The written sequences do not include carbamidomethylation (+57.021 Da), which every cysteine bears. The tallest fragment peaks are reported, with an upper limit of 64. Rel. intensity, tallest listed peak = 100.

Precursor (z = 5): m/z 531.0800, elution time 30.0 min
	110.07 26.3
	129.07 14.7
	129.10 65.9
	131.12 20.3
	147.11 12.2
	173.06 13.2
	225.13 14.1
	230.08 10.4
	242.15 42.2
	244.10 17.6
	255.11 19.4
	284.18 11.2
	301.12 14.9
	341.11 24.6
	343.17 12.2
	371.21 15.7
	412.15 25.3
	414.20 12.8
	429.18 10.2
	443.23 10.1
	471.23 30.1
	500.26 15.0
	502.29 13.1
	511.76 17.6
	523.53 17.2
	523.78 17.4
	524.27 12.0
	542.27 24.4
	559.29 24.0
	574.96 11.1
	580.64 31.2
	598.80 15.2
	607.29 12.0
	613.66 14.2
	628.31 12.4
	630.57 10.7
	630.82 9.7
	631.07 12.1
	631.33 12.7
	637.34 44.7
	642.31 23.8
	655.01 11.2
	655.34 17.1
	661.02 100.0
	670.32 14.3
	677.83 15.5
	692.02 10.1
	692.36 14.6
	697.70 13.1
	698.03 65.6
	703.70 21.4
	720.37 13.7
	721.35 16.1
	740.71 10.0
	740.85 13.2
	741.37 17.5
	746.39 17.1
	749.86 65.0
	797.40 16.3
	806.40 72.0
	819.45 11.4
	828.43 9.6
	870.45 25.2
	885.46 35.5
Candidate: AAVKAVVASSRLGSASSSHGSIQESHK
Certainty: 90%
Other possibilities: none in contention
Modifications: none
Formula: C110H187N37O39
Theoretical neutral mass: 2650.3787 Da
Error: -5.7 ppm
Bond coverage: 15 of 26
Taxon: Homo sapiens
Measured neutral mass: 2650.364 Da
Annotation: y16^2+ at 806.40; y1-H2O at 129.10; y15^2+ at 749.86; b3 at 242.15; y8 at 885.46; immonium H at 110.07; y12^2+ at 642.31; y9^2+ at 511.76; y16-H2O^2+ at 797.40; y14^2+ at 721.35; y3 at 371.21; y13^2+ at 677.83; y11^2+ at 598.80; y4 at 500.26; y15-H2O^2+ at 740.85; y5 at 628.31; y1 at 147.11; y2 at 284.18; y8^2+ at 443.23; y7 at 828.43

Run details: The sample originates from Homo sapiens. Cleavage enzyme: trypsin. Fragmentation type: HCD.